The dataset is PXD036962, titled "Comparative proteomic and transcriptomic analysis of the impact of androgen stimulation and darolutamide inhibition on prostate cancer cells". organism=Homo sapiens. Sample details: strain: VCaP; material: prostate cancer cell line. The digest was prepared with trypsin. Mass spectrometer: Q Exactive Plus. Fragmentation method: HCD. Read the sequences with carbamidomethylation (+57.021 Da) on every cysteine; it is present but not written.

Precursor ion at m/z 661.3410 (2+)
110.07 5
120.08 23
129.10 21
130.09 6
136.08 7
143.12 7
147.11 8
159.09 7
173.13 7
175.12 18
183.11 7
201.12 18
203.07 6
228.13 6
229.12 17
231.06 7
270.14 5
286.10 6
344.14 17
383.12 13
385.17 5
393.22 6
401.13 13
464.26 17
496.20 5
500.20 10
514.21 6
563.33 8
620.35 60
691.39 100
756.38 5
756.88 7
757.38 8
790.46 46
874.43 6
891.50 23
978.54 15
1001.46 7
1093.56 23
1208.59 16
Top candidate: IDDSTVAGVAFAR (very high, 99%)
PTMs: none | Chemical formula: C57H92N16O20 | Monoisotopic mass: 1320.6674 Da | Precursor error: +0.1 ppm | Matched intensity: 72% | Backbone bonds with an ion: 11 of 12 | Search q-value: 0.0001 | Organism: Homo sapiens
Fragment annotation: imm(F) (120.08) | y1 (175.12) | a2 (201.12) | internal DS (203.07) | internal VAG (228.13) | b2 (229.12) | internal DD (231.06) | b3 (344.14) | y3 (393.22) | y4 (464.26) | b5-H2O (514.21) | y5 (563.33) | y6 (620.35) | y7 (691.39) | y8 (790.46) | y9 (891.50) | y10 (978.54) | y11 (1093.56) | y12 (1208.59)